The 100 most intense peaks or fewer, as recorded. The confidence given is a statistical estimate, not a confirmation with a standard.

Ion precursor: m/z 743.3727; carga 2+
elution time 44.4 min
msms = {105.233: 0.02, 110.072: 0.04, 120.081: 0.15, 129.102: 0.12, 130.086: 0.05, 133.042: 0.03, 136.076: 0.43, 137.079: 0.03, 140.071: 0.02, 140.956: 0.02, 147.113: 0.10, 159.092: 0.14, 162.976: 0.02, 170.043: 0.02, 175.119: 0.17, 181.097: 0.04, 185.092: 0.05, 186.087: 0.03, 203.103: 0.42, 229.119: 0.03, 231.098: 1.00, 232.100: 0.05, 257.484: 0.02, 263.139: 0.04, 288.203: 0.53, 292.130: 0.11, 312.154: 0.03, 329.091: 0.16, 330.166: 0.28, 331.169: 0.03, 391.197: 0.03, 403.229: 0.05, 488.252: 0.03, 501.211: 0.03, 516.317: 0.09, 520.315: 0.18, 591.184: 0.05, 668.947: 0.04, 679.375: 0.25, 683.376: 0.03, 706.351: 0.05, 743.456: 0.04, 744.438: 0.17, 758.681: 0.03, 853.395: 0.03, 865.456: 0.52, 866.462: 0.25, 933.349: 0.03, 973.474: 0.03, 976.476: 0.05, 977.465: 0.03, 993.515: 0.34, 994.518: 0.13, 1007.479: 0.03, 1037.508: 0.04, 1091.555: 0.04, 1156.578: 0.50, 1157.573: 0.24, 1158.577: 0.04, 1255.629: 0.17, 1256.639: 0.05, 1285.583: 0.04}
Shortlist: {"TEVYQWYLDLR": "very strong"}
Elemental formula: C70H100N16O20
Monoisotopic mass: 1484.7300 Da
Share of listed intensity explained: 74%
Backbone bonds with an ion: 9 of 10
Protein match: Asparaginyl-tRNA synthetase (NARS2, Q96I59)
Protein positions: 425-435
Taxon: Homo sapiens
Neutral mass: 1484.731 Da
Order taken from the database: T1-E2
Fragment annotation: b2 (231.098), y2 (288.203), y6 (865.456), y8 (1156.578), immonium Y (136.076), a2 (203.103), y7 (993.515), b3 (330.166), y5 (679.375), y6+i (866.462), y8+i (1157.573), y1 (175.119), immonium W (159.092), y7+i (994.518), int YQ (292.130), y4 (516.317), y3 (403.229), b2+i (232.100), y8+2i (1158.577), int VY (263.139), int VYQ (391.197), y7-18^2 (488.252), int EV (229.119), immonium Y+i (137.079), b3+i (331.169), b3-18 (312.154)

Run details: Organism(s): Homo sapiens. Sample details: run type: fraction series; strain: Hep3B; material: cells; health: hepatocellular carcinoma; method: Q Exactive, data-dependent LC-MS/MS; fraction: fraction 9. Dissociation method: HCD.